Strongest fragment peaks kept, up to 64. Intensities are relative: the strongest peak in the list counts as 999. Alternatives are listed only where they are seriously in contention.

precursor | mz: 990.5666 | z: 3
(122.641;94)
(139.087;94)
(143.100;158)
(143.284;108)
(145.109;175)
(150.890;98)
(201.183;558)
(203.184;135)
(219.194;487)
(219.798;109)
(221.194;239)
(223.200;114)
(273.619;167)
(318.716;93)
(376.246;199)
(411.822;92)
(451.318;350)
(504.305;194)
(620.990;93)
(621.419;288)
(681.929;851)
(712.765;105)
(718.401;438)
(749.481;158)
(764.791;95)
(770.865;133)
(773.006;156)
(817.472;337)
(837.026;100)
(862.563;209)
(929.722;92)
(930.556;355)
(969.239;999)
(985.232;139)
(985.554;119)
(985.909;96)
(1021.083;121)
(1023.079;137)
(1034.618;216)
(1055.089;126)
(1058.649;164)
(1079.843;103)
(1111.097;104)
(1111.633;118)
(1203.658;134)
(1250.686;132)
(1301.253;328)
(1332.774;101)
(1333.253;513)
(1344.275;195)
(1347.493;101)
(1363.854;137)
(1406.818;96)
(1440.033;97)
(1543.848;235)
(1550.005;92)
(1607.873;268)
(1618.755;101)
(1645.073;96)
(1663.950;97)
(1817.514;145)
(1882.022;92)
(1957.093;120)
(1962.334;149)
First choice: (+304.21)-AGAVDVIK(+304.21)PIM(+15.99)SEGDLQGLK(+304.21) - 0.90; or (+304.21)-AGAVDVIK(+304.21)P(+15.99)IMSEGDLQGLK(+304.21) - 0.10
The fragments leave the site open.
Monoisotopic mass: 2968.7035 Da
Precursor mass error: -8.6 ppm
Bond coverage: 13 of 19
Residues whose order the peaks leave open: G2-A3, V4-D5, P9-M11, S12-E13, G14-D15
Peak assignments, taking the likeliest candidate: 451.318 (y1) | 621.419 (y3) | 749.481 (y4) | 862.563 (y5) | 1034.618 (y7) | 1250.686 (y9) | 1607.873 (y12) | 376.246 (b1) | 504.305 (b3) | 718.401 (b5) | 817.472 (b6) | 930.556 (b7) | 681.929 (b8++) | 1203.658 (b18++) | 1543.848 (y12-CH4SO) | 969.239 (prec-CH4SO+++)

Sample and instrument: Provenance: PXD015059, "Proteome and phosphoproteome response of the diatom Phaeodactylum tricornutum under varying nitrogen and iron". Taxon: Phaeodactylum tricornutum. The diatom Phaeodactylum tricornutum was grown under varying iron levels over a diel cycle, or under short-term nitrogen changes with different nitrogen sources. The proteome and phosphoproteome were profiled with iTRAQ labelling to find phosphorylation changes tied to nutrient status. Conditions of this sample: material: cells; fraction: fraction 1. The instrument used was LTQ Orbitrap Velos.